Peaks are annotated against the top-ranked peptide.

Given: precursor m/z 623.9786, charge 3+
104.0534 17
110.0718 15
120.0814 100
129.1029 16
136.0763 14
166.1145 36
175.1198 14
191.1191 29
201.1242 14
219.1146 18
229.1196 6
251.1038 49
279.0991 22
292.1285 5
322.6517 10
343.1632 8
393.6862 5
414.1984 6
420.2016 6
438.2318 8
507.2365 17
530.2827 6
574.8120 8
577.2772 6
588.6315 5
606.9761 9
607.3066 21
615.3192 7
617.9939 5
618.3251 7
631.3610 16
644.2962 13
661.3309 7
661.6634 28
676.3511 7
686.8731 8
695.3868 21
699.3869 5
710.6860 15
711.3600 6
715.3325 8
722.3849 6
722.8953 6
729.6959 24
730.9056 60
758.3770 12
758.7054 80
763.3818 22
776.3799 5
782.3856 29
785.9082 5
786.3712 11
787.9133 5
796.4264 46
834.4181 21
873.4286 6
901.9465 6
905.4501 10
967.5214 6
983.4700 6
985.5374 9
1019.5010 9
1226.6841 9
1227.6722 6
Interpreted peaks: 120.0814 imm F; 730.9056 y12++; 251.1038 a2; 796.4264 y13++; 166.1145 y2++; 279.0991 b2; 695.3868 y11++; 104.0534 imm M; 631.3610 y10++; 175.1198 y1; 136.0763 imm Y; 686.8731 y11-NH3++; 574.8120 y9++; 787.9133 y13-NH3++
Sequence: DYMAQINEAKEFVRR, 90%
Monoisotopic mass: 1868.9203 Da
Backbone bonds with an ion: 7 of 14
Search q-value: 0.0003
Organism: Acididesulfobacillus acetoxydans
Measured neutral mass: 1868.914 Da
Likely interfering peptide: DLNAASVEAAMR, 2+, precursor 624.31. Ions: 229.1196 b2; 343.1632 b3; 414.1984 b4; 577.2772 y5; 676.3511 y6; 763.3818 y7; 834.4181 y8; 905.4501 y9; 1019.5010 y10

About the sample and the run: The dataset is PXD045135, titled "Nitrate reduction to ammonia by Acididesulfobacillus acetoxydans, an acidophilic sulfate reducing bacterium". The sample analysed here came from Acididesulfobacillus acetoxydans. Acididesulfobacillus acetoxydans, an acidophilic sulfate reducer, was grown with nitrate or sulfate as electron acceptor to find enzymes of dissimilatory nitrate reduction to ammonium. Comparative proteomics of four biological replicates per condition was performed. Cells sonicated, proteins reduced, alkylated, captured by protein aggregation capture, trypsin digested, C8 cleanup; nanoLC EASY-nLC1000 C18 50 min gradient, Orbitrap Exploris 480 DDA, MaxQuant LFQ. Sample conditions: strain: DSM 29876; material: cells; medium: anoxic basal medium with glycerol and yeast extract; time: mid-exponential phase; treatment: sulfate as electron acceptor (20 mM sulfate). Digested with trypsin. The instrument was Orbitrap Exploris 480, and the fragmentation method was HCD.